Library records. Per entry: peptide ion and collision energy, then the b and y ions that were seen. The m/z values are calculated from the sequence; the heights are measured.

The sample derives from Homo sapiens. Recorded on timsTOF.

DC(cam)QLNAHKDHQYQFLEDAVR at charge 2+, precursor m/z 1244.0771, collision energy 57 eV
345.22	545	y_3
404.12	527	b_3
460.25	999	y_4
702.29	599	b_6
849.45	527	y_7
967.44	490	b_8
977.51	681	y_8
1082.47	518	b_9
1140.57	254	y_9
1638.71	627	b_13

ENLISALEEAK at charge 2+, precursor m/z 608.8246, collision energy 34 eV
244.09	238	b_2
347.19	63	y_3
357.18	282	b_3
470.26	18	b_4
476.24	207	y_4
557.29	20	b_5
589.32	109	y_5
628.33	28	b_6
660.36	123	y_6
747.39	999	y_7
860.47	520	y_8
870.46	38	b_8
973.56	70	y_9
1087.60	37	y_10

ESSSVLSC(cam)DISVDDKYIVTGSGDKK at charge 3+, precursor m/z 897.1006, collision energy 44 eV
447.26	999	y_4
490.21	460	b_5
534.29	490	y_5
591.31	899	y_6
603.30	460	b_6
690.33	679	b_7
692.36	629	y_7
791.43	629	y_8
806.41	440	y_15^2+
862.96	799	y_16^2+
904.51	290	y_9
920.47	759	y_17^2+
965.39	639	b_9
1000.49	450	y_18^2+
1044.00	819	y_19^2+
1067.57	539	y_10
1100.54	679	y_20^2+
1150.08	220	y_21^2+
1193.59	370	y_22^2+
1280.63	569	y_24^2+
1611.82	290	y_15

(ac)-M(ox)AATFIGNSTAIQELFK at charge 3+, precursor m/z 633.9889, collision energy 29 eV
294.18	956	y_2
475.27	999	y_8^2+
536.31	684	y_4
664.37	554	y_5
777.45	554	y_6
848.49	630	y_7
949.54	250	y_8
1036.57	532	y_9

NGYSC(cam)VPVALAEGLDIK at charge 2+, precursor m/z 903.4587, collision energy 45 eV
422.17	910	b_4
488.31	611	y_4
582.20	500	b_5
674.37	999	y_6
681.27	777	b_6
745.41	888	y_7
858.49	710	y_8
929.53	500	y_9
948.42	688	b_9
1125.65	899	y_11

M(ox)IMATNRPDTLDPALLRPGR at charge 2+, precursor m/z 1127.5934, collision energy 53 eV
834.40	779	b_7
879.55	545	y_8
1046.48	454	b_9
1208.71	999	y_11
1375.63	117	b_12

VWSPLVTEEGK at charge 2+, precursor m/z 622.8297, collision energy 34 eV
286.15	331	b_2
333.18	580	y_3
373.19	533	b_3
462.22	358	y_4
470.24	574	b_4
563.27	965	y_5
583.32	709	b_5
662.34	567	y_6
775.42	412	y_7
872.47	999	y_8
959.50	580	y_9
1145.58	472	y_10

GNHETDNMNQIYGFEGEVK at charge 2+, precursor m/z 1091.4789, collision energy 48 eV
246.18	797	y_2
432.25	345	y_4
438.17	809	b_4
539.22	333	b_5
561.29	404	y_5
654.25	642	b_6
899.33	797	b_8
928.44	999	y_8
1013.37	701	b_9
1041.53	297	y_9
1141.43	761	b_10

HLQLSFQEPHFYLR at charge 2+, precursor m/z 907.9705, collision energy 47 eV
379.21	240	b_3
492.29	410	b_4
579.32	341	b_5
598.33	341	y_4
735.39	93	y_5
832.45	999	y_6
961.49	488	y_7
983.49	271	b_8
1089.55	565	y_8
1364.67	465	b_11